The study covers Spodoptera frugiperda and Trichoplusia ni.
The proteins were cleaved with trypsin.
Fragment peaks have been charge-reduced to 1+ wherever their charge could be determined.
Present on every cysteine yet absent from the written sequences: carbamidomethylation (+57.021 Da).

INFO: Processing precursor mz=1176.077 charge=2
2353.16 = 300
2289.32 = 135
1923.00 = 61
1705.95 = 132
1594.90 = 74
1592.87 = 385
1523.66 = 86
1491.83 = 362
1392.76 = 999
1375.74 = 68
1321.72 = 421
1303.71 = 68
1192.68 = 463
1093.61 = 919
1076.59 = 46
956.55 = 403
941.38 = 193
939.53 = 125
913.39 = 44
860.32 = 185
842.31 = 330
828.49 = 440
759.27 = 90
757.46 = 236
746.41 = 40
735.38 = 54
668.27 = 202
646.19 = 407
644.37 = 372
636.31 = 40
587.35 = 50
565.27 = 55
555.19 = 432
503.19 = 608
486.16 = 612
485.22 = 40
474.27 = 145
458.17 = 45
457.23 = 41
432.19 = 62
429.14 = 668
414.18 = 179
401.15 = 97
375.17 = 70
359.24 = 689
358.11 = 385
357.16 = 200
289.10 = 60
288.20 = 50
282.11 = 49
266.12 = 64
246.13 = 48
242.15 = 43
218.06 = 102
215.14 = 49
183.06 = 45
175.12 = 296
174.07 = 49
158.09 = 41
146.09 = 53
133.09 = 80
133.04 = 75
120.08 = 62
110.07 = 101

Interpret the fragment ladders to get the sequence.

Neutral mass 2350.139 Da (precursor m/z 1176.077, 2+).

y ladder, read from the C-terminal end, beginning with water plus a proton (19.018):
y1 175.12: +156.10 = R
y2 288.20: +113.08 = L/I
y3 359.24: +71.04 = A
y4 474.27: +115.03 = D
y5 587.35: +113.08 = L/I
y6 644.37: +57.02 = G
y7 757.46: +113.09 = L/I
y8 828.49: +71.03 = A
y9 956.55: +128.06 = Q
y10 1093.61: +137.06 = H
y11 1192.68: +99.07 = V
y12 1321.72: +129.04 = E
y13 1392.76: +71.04 = A
y14 1491.83: +99.07 = V
y15 1592.87: +101.04 = T
y16 1705.95: +113.08 = L/I
y18 1923.00: +217.05 = a gap consistent with C(+57.02) + G
Taking the last y ion from MH+ leaves 428.15 = an unresolved gap

Series: b; read from: N-terminus; start: a proton (1.007):
b? 358.11: +357.10 = an unresolved gap
b? 429.14: +71.03 = A
b? 486.16: +57.02 = G
b? 646.19: +160.03 = C(+57.02)
b? 759.27: +113.08 = L/I
b? 860.32: +101.05 = T
b? 1523.66: +663.34 = an unresolved gap

These steps get as far as [357.10 Da]AGCLTVAEVHQALGLDALR, leaving the gaps open. L stands for leucine or isoleucine, which have the same mass.

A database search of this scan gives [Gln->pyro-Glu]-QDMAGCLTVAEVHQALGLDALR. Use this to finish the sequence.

357.10 Da is [Gln->pyro-Glu]-QDM, whose residues add up to 357.099.
The whole peptide comes to 2350.141 Da, against 2350.139 measured.

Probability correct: 0.99
Assignments:
y13	1392.76
y10	1093.61
y3	359.24
b4	429.14
b5	486.16
y11	1192.68
y8	828.49
y12	1321.72
b6	646.19
y9	956.55
y15	1592.87
b3	358.11
y6	644.37
y14	1491.83
b8-H2O	842.31
y1	175.12
y7	757.46
CLT-H2O internal	357.16
b9-H2O	941.38
b8	860.32
y4	474.27
y16	1705.95
y9-NH3	939.53
GC internal	218.06
immonium H	110.07
a4	401.15
b7	759.27
b14	1523.66
immonium C(cam)	133.04
CLT internal	375.17
y13-NH3	1375.74
y12-H2O	1303.71
HQ internal	266.12
GCLT internal	432.19
y18	1923.00
AGC internal	289.10
y5	587.35
y2	288.20
LT internal	215.14
y10-NH3	1076.59
a5	458.17
ALG internal	242.15
y1-NH3	158.09
y4-NH3	457.23
y14²⁺	746.41